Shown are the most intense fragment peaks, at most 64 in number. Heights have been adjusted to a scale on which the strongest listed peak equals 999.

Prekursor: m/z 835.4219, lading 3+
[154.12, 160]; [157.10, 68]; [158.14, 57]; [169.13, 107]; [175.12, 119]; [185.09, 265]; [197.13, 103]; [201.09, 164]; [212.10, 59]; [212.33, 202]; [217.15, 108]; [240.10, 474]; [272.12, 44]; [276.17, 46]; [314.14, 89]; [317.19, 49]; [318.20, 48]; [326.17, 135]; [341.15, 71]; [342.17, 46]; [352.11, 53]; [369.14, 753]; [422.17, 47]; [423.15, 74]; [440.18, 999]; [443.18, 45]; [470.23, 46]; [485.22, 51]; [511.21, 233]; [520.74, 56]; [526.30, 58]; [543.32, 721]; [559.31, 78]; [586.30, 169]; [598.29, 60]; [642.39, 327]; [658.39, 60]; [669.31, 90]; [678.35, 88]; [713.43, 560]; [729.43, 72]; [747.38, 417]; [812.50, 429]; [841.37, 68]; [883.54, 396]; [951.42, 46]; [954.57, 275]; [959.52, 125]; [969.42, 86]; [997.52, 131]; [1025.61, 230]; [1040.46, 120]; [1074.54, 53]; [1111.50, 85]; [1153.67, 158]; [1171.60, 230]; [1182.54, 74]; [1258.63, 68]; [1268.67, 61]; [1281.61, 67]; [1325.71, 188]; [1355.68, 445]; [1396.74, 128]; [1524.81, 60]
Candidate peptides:
1. (-17.03)-QQEAAPVEGSGAAGDGAAAAVAVPAVTR	0.99
Mods: cyclisation to pyroglutamate on the N-terminus | Monoisotopic mass: 2503.2303 Da | Explained intensity: 65% | Backbone bonds with an ion: 17 of 27 | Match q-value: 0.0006 | Protein match: Uncharacterized protein (CHLRE_10g432750v5, A0A2K3D9Z6) | Protein positions: 441-468 | Taxon: Chlamydomonas reinhardtii | Observed mass: 2503.244 Da | Residues whose order the peaks leave open: Q1-Q2, P6-S10, G11-A12, G14-D15, G16-A17, P24-V26
Matched peaks: 169.13 = internal PV-CO, 175.12 = y1+, 197.13 = internal PV, 201.09 = internal EA, 212.10 = a2+, 240.10 = b2+, 272.12 = internal EAA, 276.17 = y2+, 326.17 = internal PVE, 341.15 = a3+, 352.11 = b3-NH3+, 369.14 = b3+, 422.17 = b4-H2O+, 423.15 = b4-NH3+, 440.18 = b4+, 511.21 = b5+, 526.30 = y5-NH3+, 543.32 = y5+, 642.39 = y6+, 713.43 = y7+, 812.50 = y8+, 883.54 = y9+, 954.57 = y10+, 997.52 = y23++, 1025.61 = y11+, 1153.67 = y13+, 1325.71 = y15+, 1396.74 = y16+, 1524.81 = y18+

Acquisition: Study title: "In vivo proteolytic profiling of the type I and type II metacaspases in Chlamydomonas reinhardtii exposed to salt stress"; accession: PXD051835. The material is from Chlamydomonas reinhardtii. Sample conditions: material: cells; extract: N-terminal peptides enriched by strong cation exchange; mix: wild type (light label) and metacaspase mutant (heavy label). Protein digestion was performed with trypsin. Instrument used: Q Exactive HF. Fragmentation used: HCD.